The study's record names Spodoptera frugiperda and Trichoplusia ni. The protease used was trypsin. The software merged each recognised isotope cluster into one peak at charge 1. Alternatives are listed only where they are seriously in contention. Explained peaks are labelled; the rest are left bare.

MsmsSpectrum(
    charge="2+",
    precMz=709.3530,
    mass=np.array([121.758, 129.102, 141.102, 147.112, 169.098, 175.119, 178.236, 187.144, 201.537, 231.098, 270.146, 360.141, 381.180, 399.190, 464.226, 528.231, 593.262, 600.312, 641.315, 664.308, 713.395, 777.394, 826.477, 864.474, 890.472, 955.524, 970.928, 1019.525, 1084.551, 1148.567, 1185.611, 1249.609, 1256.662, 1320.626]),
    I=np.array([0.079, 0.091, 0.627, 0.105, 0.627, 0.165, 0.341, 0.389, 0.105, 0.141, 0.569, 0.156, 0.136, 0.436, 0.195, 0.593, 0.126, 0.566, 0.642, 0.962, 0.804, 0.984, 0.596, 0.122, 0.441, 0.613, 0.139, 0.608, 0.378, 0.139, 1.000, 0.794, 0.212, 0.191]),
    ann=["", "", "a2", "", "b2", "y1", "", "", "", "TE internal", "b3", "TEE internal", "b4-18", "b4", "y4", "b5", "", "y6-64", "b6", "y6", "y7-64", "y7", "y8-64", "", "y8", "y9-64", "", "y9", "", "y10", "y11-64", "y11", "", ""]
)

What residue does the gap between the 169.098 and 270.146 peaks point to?
Gap of 101.048 observed, consistent with residue mass 101.048 for threonine (T).

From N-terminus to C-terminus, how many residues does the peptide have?
Length: 13 residues.

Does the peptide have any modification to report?
Yes, it is modified: oxidation on M12.

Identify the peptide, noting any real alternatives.
PATEELLAEAAM(ox)R, 99%

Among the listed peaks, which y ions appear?
y1, y4, y6, y7, y8, y9, y10 and y11.

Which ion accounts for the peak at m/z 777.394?
The signal at m/z 777.394 corresponds to y7, namely the last 7 residues (LAEAAMR), charge 1+.